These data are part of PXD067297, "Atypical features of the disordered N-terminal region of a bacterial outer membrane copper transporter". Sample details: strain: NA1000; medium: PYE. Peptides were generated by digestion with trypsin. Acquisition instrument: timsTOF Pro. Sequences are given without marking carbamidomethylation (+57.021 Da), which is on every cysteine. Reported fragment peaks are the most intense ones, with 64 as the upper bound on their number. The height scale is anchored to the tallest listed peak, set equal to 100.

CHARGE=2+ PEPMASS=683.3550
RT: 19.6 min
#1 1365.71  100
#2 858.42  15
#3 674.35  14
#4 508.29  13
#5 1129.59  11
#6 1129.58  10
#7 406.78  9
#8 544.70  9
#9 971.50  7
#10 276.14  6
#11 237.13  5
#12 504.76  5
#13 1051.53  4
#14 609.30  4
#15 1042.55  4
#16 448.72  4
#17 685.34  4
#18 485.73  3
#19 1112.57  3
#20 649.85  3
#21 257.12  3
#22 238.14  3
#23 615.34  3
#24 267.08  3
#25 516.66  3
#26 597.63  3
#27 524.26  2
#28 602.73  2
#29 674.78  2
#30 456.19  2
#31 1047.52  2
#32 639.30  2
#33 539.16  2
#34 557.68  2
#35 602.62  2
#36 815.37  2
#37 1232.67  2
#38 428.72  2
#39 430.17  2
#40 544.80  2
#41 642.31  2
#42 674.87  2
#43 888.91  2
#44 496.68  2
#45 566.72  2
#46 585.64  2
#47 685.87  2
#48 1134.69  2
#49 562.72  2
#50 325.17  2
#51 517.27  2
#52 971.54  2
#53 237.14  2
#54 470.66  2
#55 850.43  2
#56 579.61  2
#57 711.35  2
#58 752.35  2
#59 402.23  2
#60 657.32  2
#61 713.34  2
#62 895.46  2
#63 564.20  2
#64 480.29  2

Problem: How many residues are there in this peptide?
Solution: The peptide has 14 residues.

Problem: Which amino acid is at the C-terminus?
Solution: Lysine (K)

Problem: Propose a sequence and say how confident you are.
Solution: HVSAIGADVNSPAK - very high, 99%

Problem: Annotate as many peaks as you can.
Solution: b2 237.13, y4 402.23, a5 480.29, b5 508.29, y6 615.34, precursor-H2O^2 674.35, y7-NH3 713.34, b9 850.43, y9 858.42, y10 971.50, y11 1042.55, b11 1051.53, y12-NH3 1112.57, y12 1129.59